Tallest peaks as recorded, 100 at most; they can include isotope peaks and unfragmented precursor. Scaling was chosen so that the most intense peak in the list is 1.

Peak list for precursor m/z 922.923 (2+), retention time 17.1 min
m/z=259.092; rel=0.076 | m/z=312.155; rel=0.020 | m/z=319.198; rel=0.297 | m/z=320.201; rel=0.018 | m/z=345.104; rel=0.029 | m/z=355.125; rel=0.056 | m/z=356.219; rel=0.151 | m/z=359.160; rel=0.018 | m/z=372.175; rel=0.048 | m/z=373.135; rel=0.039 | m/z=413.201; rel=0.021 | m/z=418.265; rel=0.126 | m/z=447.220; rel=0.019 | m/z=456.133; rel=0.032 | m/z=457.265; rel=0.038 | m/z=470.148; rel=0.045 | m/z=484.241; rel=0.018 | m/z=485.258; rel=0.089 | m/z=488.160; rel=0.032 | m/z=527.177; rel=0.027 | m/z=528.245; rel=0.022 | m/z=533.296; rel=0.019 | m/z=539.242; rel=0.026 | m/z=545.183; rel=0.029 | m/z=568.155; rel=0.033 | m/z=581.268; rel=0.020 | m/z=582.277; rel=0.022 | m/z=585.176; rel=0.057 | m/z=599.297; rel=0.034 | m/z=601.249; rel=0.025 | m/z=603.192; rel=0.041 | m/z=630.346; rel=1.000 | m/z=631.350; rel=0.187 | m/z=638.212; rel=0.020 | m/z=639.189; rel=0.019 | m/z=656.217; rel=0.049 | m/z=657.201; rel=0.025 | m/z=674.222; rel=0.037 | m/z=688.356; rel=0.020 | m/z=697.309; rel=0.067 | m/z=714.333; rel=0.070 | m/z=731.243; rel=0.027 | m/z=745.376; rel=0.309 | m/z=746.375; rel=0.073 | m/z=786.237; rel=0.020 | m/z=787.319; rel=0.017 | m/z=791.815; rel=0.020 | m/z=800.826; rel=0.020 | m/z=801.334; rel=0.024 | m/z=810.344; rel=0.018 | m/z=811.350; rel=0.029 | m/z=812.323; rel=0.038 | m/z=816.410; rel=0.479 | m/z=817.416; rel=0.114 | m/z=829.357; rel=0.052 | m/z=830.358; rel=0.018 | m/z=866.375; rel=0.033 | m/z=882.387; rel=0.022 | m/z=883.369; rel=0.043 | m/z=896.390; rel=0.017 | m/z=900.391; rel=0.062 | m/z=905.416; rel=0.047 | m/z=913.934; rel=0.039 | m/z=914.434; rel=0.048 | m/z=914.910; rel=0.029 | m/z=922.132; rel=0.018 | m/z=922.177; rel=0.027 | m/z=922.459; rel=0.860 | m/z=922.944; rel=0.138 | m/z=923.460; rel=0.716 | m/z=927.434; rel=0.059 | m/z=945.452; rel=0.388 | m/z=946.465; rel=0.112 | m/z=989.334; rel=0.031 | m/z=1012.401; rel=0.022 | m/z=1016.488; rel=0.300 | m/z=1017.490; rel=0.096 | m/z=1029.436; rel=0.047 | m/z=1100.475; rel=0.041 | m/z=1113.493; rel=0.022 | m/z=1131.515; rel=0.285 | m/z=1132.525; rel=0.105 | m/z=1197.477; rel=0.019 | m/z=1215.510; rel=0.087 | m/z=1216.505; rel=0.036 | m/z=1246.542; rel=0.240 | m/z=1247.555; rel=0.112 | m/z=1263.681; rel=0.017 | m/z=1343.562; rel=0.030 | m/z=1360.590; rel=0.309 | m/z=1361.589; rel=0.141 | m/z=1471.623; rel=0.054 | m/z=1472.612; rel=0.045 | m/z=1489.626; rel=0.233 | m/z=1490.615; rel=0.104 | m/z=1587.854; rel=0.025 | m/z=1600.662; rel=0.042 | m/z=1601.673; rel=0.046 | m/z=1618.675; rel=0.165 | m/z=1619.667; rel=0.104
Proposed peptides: {"LLEENDDAEADPDVTAK": "99%"}
Chemical formula: C76H121N19O34
Calculated mass: 1843.8323 Da
Bond coverage: 14 of 16
Source protein: Helicase HerA central domain-containing protein (MXAN_4539, Q1D3R6)
Protein positions: 498-514
Taxon: Myxococcus xanthus
Order taken from the database: T15-K17
Ions assigned:
259.092,internal-EE
312.155,internal-PDV
319.198,y3
320.201,y3 isotope
345.104,internal-NDD
355.125,internal-EEN-H2O
356.219,b3
372.175,internal-LEE
373.135,internal-EEN
413.201,internal-PDVT
418.265,y4
457.265,a4
484.241,internal-PDVTA
485.258,b4
488.160,internal-EEND
533.296,y5
582.277,b5-NH3
599.297,b5
630.346,y6
631.350,y6 isotope
697.309,b6-NH3
714.333,b6
745.376,y7
746.375,y7 isotope
800.826,y15-H2O^2+
801.334,y15-NH3^2+
811.350,b7-H2O
812.323,b7-NH3
816.410,y8
817.416,y8 isotope
829.357,b7
830.358,b7 isotope
866.375,y16^2+
882.387,b8-H2O
883.369,b8-NH3
900.391,b8
927.434,y9-H2O
945.452,y9
1012.401,b9-NH3
1016.488,y10
1017.490,y10 isotope
1029.436,b9
1100.475,b10
1113.493,y11-H2O
1131.515,y11
1132.525,y11 isotope
1197.477,b11-H2O
1215.510,b11
1216.505,b11 isotope
1246.542,y12
1247.555,y12 isotope
1343.562,y13-NH3
1360.590,y13
1361.589,y13 isotope
1471.623,y14-H2O
1489.626,y14
1600.662,y15-H2O
1601.673,y15-H2O isotope
1618.675,y15
1619.667,y15 isotope

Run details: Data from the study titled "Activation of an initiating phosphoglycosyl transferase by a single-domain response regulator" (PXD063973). The sample comes from Myxococcus xanthus DK 1622. Recorded for this sample: strain: DK1622 background; material: cells. Enzyme: trypsin. Recorded with HCD fragmentation (instrument: Orbitrap Exploris 480).